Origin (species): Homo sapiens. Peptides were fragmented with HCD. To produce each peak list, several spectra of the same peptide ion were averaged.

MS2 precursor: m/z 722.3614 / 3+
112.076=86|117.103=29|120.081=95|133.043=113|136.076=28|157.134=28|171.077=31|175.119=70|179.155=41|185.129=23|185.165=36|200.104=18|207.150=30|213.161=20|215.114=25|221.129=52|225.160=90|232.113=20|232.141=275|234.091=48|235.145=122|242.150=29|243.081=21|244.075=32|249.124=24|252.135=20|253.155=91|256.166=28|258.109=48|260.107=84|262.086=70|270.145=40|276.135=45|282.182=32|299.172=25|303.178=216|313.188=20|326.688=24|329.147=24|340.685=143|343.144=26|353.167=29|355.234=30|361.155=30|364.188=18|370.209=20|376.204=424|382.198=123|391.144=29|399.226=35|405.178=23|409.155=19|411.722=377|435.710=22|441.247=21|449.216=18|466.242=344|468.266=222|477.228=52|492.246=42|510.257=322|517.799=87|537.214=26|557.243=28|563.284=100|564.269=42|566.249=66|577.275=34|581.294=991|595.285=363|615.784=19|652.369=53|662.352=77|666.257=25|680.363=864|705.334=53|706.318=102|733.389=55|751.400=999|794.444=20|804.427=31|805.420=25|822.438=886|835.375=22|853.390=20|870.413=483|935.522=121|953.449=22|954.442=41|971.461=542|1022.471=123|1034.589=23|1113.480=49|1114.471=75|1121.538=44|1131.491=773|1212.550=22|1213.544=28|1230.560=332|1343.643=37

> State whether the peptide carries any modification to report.
Modified: yes (acetylation on the N-terminus and carbamidomethylation on C11).

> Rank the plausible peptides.
1. (ac)-PLEQAVAAIVC(cam)TFQEYAGR (very strong)

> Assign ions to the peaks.
751.400 -> b7, 581.294 -> b5, 822.438 -> b8, 680.363 -> b6, 1131.491 -> y9, 971.461 -> y8, 870.413 -> y7, 595.285 -> y5, 466.242 -> y4, 1230.560 -> y10, 510.257 -> b4, 232.141 -> y2, 303.178 -> y3, 382.198 -> b3, 235.145 -> b2-18, 935.522 -> b9, 133.043 -> imm. C(cam), 706.318 -> y6-17, 563.284 -> b5-18, 120.081 -> imm. F, 253.155 -> b2, 225.160 -> a2, 112.076 -> a1, 260.107 -> VC(cam) internal, 662.352 -> b6-18, 1114.471 -> y9-17, 175.119 -> y1, 262.086 -> C(cam)T internal, 566.249 -> y9(2+), 733.389 -> b7-18, 652.369 -> a6, 705.334 -> y6-18, 477.228 -> y8-18(2+), 221.129 -> TF-28 internal, 1113.480 -> y9-18, 234.091 -> C(cam)T-28 internal, 258.109 -> EQ internal, 276.135 -> FQ internal, 564.269 -> b5-17, 492.246 -> b4-18, 954.442 -> y8-17, 1343.643 -> y11, 185.165 -> IV-28 internal, 577.275 -> y5-18, 244.075 -> C(cam)T-18 internal, 804.427 -> b8-18, 355.234 -> VAAI internal, 361.155 -> VC(cam)T internal, 242.150 -> AVA internal, 391.144 -> C(cam)TF-18 internal, 353.167 -> y6-18(2+), 136.076 -> imm. Y, 557.243 -> y9-18(2+), 256.166 -> AAI internal, 157.134 -> AI-28 internal, 1213.544 -> y10-17, 537.214 -> C(cam)TFQ internal, 343.144 -> VC(cam)T-18 internal, 215.114 -> y2-17, 805.420 -> b8-18 13C, 299.172 -> QAV internal, 329.147 -> EQA internal, 249.124 -> TF internal, 405.178 -> FQE internal, 185.129 -> AI internal, 1034.589 -> b10, 435.710 -> y7(2+), 953.449 -> y8-18, 1212.550 -> y10-18, 853.390 -> y7-17, 213.161 -> IV internal, 232.113 -> VC(cam)-28 internal, 313.188 -> AVAA internal, 370.209 -> QAVA internal, 794.444 -> a8, 615.784 -> y10(2+), 409.155 -> C(cam)TF internal, 364.188 -> b3-18, 200.104 -> QA internal, 449.216 -> y4-17

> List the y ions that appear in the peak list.
y1, y2, y3, y4, y5, y7, y8, y9, y10 and y11.